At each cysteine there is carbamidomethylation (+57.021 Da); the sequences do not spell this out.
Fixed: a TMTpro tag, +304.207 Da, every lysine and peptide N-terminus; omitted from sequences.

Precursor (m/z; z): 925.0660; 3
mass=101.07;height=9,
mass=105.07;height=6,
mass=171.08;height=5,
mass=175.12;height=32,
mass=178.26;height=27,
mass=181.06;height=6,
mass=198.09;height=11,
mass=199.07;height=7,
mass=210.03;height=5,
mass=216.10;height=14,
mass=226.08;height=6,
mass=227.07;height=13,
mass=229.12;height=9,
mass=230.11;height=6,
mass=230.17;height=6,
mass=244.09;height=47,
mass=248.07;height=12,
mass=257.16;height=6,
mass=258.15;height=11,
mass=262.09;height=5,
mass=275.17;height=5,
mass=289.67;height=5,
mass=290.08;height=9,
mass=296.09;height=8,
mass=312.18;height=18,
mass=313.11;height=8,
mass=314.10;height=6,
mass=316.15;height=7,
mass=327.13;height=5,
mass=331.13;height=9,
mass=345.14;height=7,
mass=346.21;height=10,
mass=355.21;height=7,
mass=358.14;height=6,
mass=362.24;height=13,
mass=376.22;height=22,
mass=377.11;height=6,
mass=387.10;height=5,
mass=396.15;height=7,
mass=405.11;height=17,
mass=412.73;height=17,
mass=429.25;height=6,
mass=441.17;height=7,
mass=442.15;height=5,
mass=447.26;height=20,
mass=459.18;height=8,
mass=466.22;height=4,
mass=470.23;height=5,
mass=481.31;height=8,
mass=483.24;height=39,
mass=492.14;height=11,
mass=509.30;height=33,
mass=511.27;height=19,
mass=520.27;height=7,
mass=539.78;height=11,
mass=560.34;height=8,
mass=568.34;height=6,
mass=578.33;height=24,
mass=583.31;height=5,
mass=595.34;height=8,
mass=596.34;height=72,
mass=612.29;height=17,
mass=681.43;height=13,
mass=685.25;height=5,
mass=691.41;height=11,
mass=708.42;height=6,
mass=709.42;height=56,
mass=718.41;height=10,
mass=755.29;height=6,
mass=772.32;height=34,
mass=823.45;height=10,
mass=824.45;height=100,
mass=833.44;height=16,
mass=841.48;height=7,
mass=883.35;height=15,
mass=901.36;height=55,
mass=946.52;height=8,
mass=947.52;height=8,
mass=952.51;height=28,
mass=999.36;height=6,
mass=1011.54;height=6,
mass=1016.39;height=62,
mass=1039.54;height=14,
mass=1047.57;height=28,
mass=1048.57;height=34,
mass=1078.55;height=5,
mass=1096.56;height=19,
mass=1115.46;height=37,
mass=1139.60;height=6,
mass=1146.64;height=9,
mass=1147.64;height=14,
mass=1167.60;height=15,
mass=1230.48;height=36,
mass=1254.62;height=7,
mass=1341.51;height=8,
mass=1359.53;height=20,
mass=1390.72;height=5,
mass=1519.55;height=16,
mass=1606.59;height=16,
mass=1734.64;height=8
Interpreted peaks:
mz,ion
175.12,y1+ +R
312.18,y2+ +H
483.24,y4+ +GN
612.29,y5+ +E
772.32,y6+ +C
901.36,y7+ +E
1016.39,y8+ +D
1115.46,y9+ +V
1230.48,y10+ +D
1359.53,y11+ +E
1519.55,y12+ +C
1606.59,y13+ +S
1734.64,y15+ +GA
362.24,b1+ +G
509.30,b2+ +F
596.34,b3+ +S
709.42,b4+ +L
824.45,b5+ +D
952.51,b6+ +Q
1039.54,b7+ +S
1096.56,b8+ +G
1167.60,b9+ +A
1254.62,b10+ +S
466.22,y4-NH3+
755.29,y6-NH3+
883.35,y7-H2O+
999.36,y8-NH3+
1341.51,y11-H2O+
578.33,b3-H2O+
691.41,b4-H2O+
1078.55,b8-H2O+
481.31,a2+
568.34,a3+
681.43,a4+
1011.54,a7+
1139.60,a9+
198.09,int. QS-H2O
216.10,int. QS
229.12,int. LD
244.09,int. DQ
248.07,int. SC
262.09,int. CE-CO
290.08,int. CE
313.11,int. DQS-H2O
316.15,int. SLD
331.13,int. DQS
377.11,int. SCE
387.10,int. CED-H2O
405.11,int. CED
492.14,int. SCED
101.07,Q immonium
Best match: GFSLDQSGASCEDVDECEGNHR
Confidence: 0.99
Calculated monoisotopic mass: 2772.1676 Da | Bonds covered: 20 of 21 | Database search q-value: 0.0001 | Protein match: Fibrillin-1 (Fbn1, Q61554) | Location: 2557-2578 | Neutral mass: 2772.176 Da | Stretches of unproven order: G19-N20

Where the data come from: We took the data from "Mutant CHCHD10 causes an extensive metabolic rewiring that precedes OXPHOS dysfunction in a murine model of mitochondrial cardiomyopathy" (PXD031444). Source organism: Mus musculus. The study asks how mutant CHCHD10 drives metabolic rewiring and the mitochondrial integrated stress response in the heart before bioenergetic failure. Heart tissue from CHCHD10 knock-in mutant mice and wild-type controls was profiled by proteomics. Conditions of this sample: material: heart. Proteolytic enzyme: trypsin. Run on Orbitrap Fusion Lumos, fragmented with HCD.